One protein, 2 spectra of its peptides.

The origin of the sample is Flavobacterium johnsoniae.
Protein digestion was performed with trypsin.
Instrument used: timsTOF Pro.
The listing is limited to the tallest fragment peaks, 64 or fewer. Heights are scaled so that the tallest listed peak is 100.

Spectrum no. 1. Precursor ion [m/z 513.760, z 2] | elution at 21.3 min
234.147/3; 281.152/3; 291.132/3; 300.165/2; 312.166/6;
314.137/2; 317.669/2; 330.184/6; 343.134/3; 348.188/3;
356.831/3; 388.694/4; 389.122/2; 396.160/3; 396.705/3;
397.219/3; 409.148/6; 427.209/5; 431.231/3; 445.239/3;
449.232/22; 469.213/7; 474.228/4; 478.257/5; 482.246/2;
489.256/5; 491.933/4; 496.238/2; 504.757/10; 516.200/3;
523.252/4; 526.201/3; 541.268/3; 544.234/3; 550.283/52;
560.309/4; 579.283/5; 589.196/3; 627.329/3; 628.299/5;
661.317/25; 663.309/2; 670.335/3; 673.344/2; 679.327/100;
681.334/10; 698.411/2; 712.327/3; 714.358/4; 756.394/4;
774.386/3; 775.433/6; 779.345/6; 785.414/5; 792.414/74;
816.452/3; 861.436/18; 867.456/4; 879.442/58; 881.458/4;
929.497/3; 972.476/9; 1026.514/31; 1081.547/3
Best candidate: FSIETTNSK (very strong)
Fragment matches: 234.147 -> y2, 330.184 -> b3-H2O, 348.188 -> b3, 396.705 -> y7++, 431.231 -> y4-H2O, 449.232 -> y4, 504.757 -> precursor-H2O++, 550.283 -> y5, 661.317 -> b6-H2O, 679.327 -> b6, 774.386 -> y7-H2O, 792.414 -> y7, 861.436 -> y8-H2O, 879.442 -> y8, 1026.514 -> precursor

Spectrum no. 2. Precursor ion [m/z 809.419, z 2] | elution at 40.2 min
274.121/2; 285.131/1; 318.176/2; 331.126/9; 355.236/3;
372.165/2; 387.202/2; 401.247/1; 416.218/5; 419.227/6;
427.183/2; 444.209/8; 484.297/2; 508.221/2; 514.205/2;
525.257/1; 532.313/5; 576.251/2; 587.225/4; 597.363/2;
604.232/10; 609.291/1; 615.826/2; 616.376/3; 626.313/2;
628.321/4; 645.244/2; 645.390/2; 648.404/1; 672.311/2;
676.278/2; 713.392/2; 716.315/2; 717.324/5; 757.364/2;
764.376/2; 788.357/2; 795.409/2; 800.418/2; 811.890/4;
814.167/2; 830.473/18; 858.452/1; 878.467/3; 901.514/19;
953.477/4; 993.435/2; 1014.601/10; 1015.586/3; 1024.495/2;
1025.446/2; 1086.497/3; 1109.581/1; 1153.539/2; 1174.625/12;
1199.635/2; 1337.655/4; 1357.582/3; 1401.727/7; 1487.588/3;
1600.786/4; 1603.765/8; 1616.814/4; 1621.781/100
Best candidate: TDNLC[Carbamidomethyl]IAGQILTGNK (very strong)
Fragment matches: 318.176 -> y3, 331.126 -> b3, 355.236 -> internal-QIL, 419.227 -> y4, 427.183 -> b4-NH3, 444.209 -> b4, 532.313 -> y5, 604.232 -> b5, 645.390 -> y6, 717.324 -> b6, 788.357 -> b7, 800.418 -> precursor-H2O++, 830.473 -> y8, 901.514 -> y9, 1014.601 -> y10, 1174.625 -> y11, 1401.727 -> y13

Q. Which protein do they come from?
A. Hydrogenase expression/formation protein HypD (Fjoh_3912, A5FCZ4).

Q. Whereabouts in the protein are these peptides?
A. FSIETTNSK (299-307), TDNLCIAGQILTGNK (308-322).

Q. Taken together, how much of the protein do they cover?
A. Coverage by residue: 24 of 358 (7%).